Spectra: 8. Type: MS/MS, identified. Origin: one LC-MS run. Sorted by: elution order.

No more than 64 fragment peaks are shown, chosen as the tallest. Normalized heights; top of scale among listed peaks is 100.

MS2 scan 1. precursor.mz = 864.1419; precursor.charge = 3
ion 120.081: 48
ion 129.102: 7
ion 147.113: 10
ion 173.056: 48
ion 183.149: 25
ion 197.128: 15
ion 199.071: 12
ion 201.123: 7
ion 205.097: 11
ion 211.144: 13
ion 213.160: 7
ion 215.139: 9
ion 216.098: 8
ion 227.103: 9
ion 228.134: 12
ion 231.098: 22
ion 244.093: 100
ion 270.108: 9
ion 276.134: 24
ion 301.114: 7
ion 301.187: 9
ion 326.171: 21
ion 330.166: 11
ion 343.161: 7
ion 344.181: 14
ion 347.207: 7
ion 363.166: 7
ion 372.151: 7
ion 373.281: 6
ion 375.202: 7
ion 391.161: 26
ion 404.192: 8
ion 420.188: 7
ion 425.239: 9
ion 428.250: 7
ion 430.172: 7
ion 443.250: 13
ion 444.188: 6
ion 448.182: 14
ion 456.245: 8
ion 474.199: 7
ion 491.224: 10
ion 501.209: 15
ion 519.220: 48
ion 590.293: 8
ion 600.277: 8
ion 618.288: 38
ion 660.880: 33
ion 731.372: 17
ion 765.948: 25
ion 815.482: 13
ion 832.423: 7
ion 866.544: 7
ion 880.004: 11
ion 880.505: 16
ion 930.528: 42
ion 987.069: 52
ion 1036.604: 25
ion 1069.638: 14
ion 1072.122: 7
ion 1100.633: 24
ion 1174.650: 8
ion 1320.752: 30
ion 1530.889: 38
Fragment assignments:
ion	m/z
Imm-F	120.081
y1-H2O	129.102
y1	147.113
b2	173.056
int PI-CO	183.149
int VP	197.128
int FG	205.097
int PI	211.144
int VL	213.160
int LT	215.139
a3	216.098
int PE	227.103
int GAV	228.134
int TE	231.098
b3	244.093
int GAF	276.134
int EVP	326.171
int TEV	330.166
int LTE	344.181
a4	363.166
y3	373.281
int FGAV	375.202
b4	391.161
a5	420.188
b5-H2O	430.172
int VLTE	443.250
b5	448.182
a6	491.224
b6-H2O	501.209
b6	519.220
a7	590.293
b7-H2O	600.277
b7	618.288
y11^2	660.880
b8	731.372
y13^2	765.948
y14^2	815.482
b9	832.423
y7	866.544
y15^2	880.004
y15^2 M+1	880.505
y16^2	930.528
y17^2	987.069
y18^2	1036.604
y19^2	1072.122
y20^2	1100.633
y11	1320.752
y13	1530.889
Rank 1: DGAFGAVLTEVPIPEIDKHEVLIK
Match confidence: secure, 99%
Close rivals: none
Bonds covered: 14 of 23; Protein: L-threonine 3-dehydrogenase (tdh, O31776); Observed mass: 2589.404 Da

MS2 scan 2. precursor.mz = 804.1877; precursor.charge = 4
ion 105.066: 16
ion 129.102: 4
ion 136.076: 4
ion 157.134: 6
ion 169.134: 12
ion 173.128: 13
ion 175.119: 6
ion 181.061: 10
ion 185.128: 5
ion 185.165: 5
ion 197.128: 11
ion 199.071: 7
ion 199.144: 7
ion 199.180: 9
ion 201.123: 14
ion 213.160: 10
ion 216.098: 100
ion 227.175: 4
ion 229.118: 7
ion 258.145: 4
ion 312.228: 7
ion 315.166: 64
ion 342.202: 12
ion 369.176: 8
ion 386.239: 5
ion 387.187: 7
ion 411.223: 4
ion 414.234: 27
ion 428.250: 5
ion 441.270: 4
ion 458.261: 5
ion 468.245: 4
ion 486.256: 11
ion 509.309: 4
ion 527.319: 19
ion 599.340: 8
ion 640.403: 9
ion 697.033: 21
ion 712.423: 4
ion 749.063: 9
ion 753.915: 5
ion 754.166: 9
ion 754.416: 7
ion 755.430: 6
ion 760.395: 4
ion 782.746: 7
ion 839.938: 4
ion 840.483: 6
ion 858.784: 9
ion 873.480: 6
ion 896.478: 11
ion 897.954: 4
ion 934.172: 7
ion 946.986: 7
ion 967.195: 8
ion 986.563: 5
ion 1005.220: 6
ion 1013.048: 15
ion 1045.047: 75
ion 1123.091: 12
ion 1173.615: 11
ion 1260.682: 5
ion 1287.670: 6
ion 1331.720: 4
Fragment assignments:
ion	m/z
int VP-CO	169.134
y1	175.119
int VL-CO	185.165
int VP	197.128
b2-NH3	199.071
int VV	199.144
int LI-CO	199.180
int ID-CO	201.123
int VL	213.160
b2	216.098
int LI	227.175
int ID	229.118
int TGV	258.145
int VVL	312.228
b3	315.166
int LID	342.202
a4	386.239
int DITG	387.187
int PVVD	411.223
b4	414.234
int VLID	441.270
b5-H2O	509.309
b5	527.319
b6	640.403
y19^3	697.033
y21^3	749.063
b7	755.430
y7	760.395
y22^3	782.746
y15^2	839.938
y24^3	858.784
y8	873.480
y25^3	896.478
y26^3	934.172
y17^2	946.986
y27^3	967.195
y9	986.563
y19-CH4SO^2	1013.048
y19^2	1045.047
y21^2	1123.091
y22^2	1173.615
y11	1260.682
y24^2	1287.670
y12	1331.720
Rank 1: SQVVLIDITGVPVVDTM[Oxidation]VAHHIIQASEAVR
Match confidence: secure, 99%
Close rivals: none
Bonds covered: 17 of 29; Protein: RsbT co-antagonist protein RsbRA (rsbRA, P42409); Observed mass: 3212.722 Da

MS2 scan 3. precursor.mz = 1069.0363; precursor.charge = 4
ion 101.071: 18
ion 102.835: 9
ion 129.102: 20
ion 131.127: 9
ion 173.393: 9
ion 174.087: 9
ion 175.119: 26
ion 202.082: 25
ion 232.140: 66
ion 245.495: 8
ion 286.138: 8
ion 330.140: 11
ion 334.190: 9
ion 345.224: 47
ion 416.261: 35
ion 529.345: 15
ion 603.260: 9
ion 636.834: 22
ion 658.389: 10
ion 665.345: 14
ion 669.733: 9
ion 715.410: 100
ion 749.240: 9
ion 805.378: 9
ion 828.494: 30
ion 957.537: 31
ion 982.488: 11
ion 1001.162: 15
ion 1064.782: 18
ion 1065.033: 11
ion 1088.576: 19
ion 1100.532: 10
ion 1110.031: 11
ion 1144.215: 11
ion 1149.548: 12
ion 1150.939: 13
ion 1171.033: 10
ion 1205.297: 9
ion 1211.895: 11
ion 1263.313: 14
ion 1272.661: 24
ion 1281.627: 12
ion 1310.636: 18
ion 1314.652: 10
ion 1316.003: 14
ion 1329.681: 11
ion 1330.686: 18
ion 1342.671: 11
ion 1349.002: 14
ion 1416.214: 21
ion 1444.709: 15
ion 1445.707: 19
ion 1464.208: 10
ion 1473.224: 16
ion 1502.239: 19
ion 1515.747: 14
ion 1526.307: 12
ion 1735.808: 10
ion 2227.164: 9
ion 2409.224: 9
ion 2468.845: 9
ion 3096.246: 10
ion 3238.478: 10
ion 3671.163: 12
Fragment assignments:
ion	m/z
Imm-Q	101.071
a2	174.087
y1	175.119
b2	202.082
y2	232.140
b3	330.140
y3	345.224
y4	416.261
y5	529.345
b10-H2O^2	603.260
y12^2	636.834
y6	658.389
y13^2	665.345
y7	715.410
y8	828.494
y9	957.537
b28^3	1001.162
precursor-NH3^4	1064.782
precursor-NH3^4 M+1	1065.033
y10	1088.576
b20-H2O^2	1100.532
y12	1272.661
y13	1329.681
y13 M+1	1330.686
y14	1444.709
y14 M+1	1445.707
b27-NH3^2	1464.208
y15	1515.747
Rank 1: SNQGTC[+71.0371]YNQRPIVSVGDEVVKGEILADGPSMELGELALGR
Match confidence: probable, 90%
Close rivals: none
Protein: DNA-directed RNA polymerase subunit beta (rpoB, P37870); Observed mass: 4272.116 Da

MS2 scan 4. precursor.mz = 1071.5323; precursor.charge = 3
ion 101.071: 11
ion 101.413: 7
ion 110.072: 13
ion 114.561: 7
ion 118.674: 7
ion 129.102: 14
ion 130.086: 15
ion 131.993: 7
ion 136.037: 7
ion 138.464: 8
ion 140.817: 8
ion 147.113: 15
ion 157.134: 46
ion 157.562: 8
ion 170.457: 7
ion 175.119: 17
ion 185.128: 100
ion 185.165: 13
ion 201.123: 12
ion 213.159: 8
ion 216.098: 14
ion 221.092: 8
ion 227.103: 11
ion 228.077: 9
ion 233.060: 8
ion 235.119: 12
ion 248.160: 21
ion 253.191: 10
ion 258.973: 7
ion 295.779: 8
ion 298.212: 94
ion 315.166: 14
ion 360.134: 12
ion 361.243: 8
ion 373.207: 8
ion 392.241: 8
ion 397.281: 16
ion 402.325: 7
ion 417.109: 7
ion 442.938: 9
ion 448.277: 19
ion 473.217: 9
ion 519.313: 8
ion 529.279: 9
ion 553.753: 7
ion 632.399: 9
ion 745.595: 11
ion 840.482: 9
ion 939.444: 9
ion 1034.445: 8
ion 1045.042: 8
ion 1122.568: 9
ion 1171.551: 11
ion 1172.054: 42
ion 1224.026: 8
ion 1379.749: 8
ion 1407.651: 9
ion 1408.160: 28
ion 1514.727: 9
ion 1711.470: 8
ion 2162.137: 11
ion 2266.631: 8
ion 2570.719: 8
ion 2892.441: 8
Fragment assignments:
ion	m/z
Imm-Q	101.071
Imm-H	110.072
y1-H2O	129.102
y1-NH3	130.086
y1	147.113
a2	157.134
b2	185.128
int LV-CO	185.165
int SL	201.123
int LV	213.159
int PH	235.119
y2	248.160
b3	298.212
int GC[+71.0371]Q	360.134
y3	361.243
int ASLT	373.207
b4	397.281
y4	448.277
int GC[+71.0371]QL	473.217
y5	519.313
y6	632.399
Rank 1: AILVGC[+71.0371]QLPHITDEHFENSM[+15.9949]EELASLTK
Match confidence: probable, 90%
Close rivals: none
Protein: GTPase HflX (hflX, P94478); Observed mass: 3211.575 Da

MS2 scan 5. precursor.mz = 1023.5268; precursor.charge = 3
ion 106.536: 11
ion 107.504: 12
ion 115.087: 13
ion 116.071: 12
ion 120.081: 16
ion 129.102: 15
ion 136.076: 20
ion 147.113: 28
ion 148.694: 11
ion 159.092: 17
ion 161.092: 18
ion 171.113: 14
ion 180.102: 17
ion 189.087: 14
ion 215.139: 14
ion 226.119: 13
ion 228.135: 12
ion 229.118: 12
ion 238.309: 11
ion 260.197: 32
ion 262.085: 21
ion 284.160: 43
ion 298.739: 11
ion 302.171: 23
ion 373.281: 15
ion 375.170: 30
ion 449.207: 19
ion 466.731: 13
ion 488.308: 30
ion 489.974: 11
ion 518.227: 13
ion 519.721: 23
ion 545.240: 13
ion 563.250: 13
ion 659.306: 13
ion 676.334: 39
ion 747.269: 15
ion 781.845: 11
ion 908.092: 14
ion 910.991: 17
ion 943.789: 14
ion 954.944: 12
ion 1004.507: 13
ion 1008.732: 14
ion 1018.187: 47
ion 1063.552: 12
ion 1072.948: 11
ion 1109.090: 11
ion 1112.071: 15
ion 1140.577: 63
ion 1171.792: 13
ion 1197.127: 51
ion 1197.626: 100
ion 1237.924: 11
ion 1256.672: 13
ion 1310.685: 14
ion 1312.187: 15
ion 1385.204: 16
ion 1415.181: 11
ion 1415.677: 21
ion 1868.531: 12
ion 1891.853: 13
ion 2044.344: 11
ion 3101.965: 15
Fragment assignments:
ion	m/z
y1-H2O	129.102
Imm-Y	136.076
y1	147.113
a2	161.092
b2	189.087
y2	260.197
b3-H2O	284.160
b3	302.171
y3	373.281
int LM[+15.9949]N	375.170
b4	449.207
y4	488.308
b5-H2O	545.240
b5	563.250
b6-NH3	659.306
b6	676.334
y16^2	910.991
y19^2	1112.071
y20^2	1140.577
y21^2	1197.127
y21^2 M+1	1197.626
y23^2	1310.685
Rank 1: STLM[+15.9949]NIIGC[+71.0371]LDRPTSGTYTLDQIDILK
Match confidence: probable, 90%
Close rivals: none
Protein: Uncharacterized ABC transporter ATP-binding protein YvrO (yvrO, O34979); Observed mass: 3067.559 Da

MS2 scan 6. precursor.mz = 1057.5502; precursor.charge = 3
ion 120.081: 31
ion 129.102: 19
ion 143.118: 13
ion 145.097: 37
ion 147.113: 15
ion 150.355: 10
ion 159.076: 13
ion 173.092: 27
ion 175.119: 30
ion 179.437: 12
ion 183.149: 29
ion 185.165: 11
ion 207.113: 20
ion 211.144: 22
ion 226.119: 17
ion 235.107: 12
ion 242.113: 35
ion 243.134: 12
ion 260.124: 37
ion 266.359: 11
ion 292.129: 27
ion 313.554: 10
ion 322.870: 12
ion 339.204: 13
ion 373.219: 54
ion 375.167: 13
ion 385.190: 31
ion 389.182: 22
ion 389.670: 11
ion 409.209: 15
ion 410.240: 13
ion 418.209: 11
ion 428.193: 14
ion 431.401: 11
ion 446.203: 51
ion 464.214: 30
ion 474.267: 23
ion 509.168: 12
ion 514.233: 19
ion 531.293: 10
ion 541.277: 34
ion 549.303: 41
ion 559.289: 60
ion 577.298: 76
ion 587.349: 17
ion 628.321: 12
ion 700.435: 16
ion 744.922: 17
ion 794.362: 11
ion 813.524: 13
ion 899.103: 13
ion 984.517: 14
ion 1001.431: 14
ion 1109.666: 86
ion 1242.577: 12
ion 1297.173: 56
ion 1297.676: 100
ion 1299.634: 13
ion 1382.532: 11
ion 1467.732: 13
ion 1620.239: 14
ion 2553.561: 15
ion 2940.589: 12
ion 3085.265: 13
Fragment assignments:
ion	m/z
Imm-F	120.081
a2	145.097
int AS	159.076
b2	173.092
y1	175.119
int IP-CO	183.149
int SF-CO	207.113
int IP	211.144
int PQ	226.119
int SF	235.107
b3-H2O	242.113
int EL	243.134
b3	260.124
int SFG	292.129
y3	373.219
int PLC[+71.0371]	385.190
b4-H2O	389.182
int PQAL	410.240
b5-H2O	446.203
b5	464.214
y4	474.267
int PLC[+71.0371]E	514.233
a6	549.303
b6-H2O	559.289
b6	577.298
y5	587.349
y6	700.435
y7	813.524
y17^2	984.517
y10	1109.666
y22^2	1297.676
Rank 1: TASFGIPLC[+71.0371]ELADWDENKPQALILTPTR
Match confidence: probable, 90%
Close rivals: none
Protein: ATP-dependent RNA helicase DbpA (dbpA, A0A8I1WC15); Observed mass: 3169.629 Da

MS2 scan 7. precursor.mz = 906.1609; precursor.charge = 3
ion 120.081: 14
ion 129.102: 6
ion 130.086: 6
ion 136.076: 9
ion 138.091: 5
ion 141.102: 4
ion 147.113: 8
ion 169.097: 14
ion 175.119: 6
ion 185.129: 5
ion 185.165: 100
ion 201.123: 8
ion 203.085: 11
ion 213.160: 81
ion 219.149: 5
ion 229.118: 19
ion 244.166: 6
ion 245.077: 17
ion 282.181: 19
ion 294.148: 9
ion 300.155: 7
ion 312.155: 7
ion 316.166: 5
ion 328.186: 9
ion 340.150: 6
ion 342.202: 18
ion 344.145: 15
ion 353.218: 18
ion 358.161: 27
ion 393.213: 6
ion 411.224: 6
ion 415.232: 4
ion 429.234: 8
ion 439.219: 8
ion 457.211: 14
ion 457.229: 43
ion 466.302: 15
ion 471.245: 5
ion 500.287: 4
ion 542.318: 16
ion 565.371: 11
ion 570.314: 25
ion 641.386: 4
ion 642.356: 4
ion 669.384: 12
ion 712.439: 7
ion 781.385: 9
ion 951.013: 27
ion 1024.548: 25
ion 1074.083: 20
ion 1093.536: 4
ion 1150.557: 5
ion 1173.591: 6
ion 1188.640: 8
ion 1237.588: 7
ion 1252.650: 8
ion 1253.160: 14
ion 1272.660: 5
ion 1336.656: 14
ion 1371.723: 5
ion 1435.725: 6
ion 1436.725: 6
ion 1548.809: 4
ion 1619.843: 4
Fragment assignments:
ion	m/z
Imm-F	120.081
y1-H2O	129.102
y1-NH3	130.086
Imm-Y	136.076
int PA-CO	141.102
y1	147.113
int PA	169.097
int AL	185.129
a2	185.165
int VE-CO	201.123
b2	213.160
int VE	229.118
int ED	245.077
int PAL	282.181
y2	294.148
int FPA	316.166
int DIV	328.186
int EDI-H2O	340.150
b3	342.202
int VED	344.145
int PALA	353.218
int EDI	358.161
y3-CH4SO	393.213
int VFPA	415.232
a4	429.234
b4-H2O	439.219
y3	457.211
b4	457.229
int PALAL	466.302
a5	542.318
int PALALV	565.371
b5	570.314
a6	641.386
b6	669.384
y6-NH3	781.385
y18^2	951.013
b20^2	1024.548
y20^2	1074.083
y9	1093.536
y10	1150.557
y11-CH4SO	1173.591
y11	1237.588
y23^2	1252.650
y23^2 M+1	1253.160
y12-CH4SO	1272.660
y12	1336.656
y13-CH4SO	1371.723
y13	1435.725
y13 M+1	1436.725
y14	1548.809
y15	1619.843
Rank 1: LVEDIVFPALALVVSGGHTELVYM[Oxidation]K
Match confidence: secure, 99%
Close rivals: none
Bonds covered: 17 of 24; Protein: tRNA N6-adenosine threonylcarbamoyltransferase (tsaD, O05518); Observed mass: 2715.461 Da

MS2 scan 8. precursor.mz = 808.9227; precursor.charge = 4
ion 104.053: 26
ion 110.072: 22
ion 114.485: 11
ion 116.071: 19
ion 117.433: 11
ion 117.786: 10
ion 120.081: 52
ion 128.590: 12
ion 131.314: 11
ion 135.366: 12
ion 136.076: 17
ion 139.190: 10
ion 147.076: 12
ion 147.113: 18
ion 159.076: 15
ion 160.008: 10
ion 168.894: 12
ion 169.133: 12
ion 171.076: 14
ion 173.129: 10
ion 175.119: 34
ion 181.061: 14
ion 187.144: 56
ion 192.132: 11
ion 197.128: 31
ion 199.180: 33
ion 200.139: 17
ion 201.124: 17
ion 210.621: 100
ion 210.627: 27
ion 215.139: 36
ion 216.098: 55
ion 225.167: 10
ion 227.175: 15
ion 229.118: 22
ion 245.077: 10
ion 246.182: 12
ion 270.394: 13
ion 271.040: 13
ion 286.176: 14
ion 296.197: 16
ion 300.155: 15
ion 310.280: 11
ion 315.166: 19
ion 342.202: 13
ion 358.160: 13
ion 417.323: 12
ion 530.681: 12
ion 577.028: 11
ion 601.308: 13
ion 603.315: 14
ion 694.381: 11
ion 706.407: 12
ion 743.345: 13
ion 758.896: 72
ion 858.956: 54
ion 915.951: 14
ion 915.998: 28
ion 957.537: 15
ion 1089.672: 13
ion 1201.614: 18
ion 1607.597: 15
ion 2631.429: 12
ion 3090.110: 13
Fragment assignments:
ion	m/z
Imm-M	104.053
Imm-H	110.072
y1	175.119
a2	187.144
b2-H2O	197.128
b2	215.139
b3	286.176
int VPV	296.197
int IED	358.160
b6	603.315
y7	743.345
y14^2	758.896
y16^2	858.956
b10	957.537
b12	1201.614
Rank 1: TIAAM[Oxidation]VGALIEDMAITVPVVLHLDHGSSAER
Match confidence: probable, 90%
Close rivals: none
Bonds covered: 9 of 30; Protein: 6-phospho-5-dehydro-2-deoxy-D-gluconate aldolase (iolJ, P42420); Observed mass: 3231.662 Da

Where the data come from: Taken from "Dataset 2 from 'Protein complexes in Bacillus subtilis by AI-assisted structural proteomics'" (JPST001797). The sample was taken from Bacillus subtilis subsp. subtilis str. 168. Recorded for this sample: strain: 168; material: cell debris (insoluble fraction); treatment: in-cell crosslinking with DSSO; fraction: SCX 7, SEC 7. The protease here was trypsin. The mass spectrometer was Q Exactive HF.